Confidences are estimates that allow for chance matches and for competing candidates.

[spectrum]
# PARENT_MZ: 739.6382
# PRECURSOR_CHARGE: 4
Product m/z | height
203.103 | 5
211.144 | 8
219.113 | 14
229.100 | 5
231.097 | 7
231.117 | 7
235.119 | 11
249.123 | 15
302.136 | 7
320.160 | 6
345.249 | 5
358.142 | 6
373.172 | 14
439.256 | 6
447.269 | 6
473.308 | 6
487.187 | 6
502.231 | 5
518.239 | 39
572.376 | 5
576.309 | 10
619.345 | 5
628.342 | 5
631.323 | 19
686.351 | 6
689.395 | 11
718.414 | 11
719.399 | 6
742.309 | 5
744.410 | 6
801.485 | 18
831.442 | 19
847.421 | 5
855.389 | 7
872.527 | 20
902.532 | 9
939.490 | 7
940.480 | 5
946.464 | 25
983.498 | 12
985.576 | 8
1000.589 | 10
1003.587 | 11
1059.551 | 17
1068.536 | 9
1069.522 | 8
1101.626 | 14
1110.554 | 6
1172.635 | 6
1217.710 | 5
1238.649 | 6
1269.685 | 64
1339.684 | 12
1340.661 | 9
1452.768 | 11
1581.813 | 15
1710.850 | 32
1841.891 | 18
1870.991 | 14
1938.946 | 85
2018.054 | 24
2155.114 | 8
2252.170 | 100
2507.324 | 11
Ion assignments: internal TE-28 = 203.103, internal IP = 211.144, b2 = 219.113, internal PM = 229.100, internal TE = 231.097, internal PH = 235.119, internal FT = 249.123, internal TEA = 302.136, b3 = 320.160, internal TEAA = 373.172, internal PLID = 439.256, b5-18 = 502.231, y4 = 518.239, y5 = 631.323, b7-18 = 686.351, y6 = 744.410, y7 = 831.442, b18-17^2 = 940.480, y8 = 946.464, y9 = 1059.551, y10 = 1172.635, y11 = 1269.685, y17 = 1870.991, y18 = 2018.054, y19 = 2155.114, y20 = 2252.170, y23 = 2507.324
Best match: AFTEAAIPHFSSGELKPLIDSILPMDR
Confidence: almost certain
Next best: none
Elemental formula: C134H211N33O40S | Calculated monoisotopic mass: 2954.5212 Da | Mass error: +0.8 ppm | Bond coverage: 15 of 26 | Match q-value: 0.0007 | From protein: Enoyl reductase (ER) domain-containing protein (NEMVEDRAFT_v1g220205, A7T010) | Protein positions: 279-305 | Residues the ladder does not order: A1-F2, A5-I7, S11-K16, P24-R27

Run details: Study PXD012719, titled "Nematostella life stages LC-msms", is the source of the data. The sample was taken from Nematostella vectensis. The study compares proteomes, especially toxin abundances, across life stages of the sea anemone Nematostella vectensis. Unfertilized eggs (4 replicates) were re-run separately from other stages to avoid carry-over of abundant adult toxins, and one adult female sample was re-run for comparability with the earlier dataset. Digest: trypsin. Mass spectrometer: Q Exactive. Note that fragments of known charge are reported as if singly charged.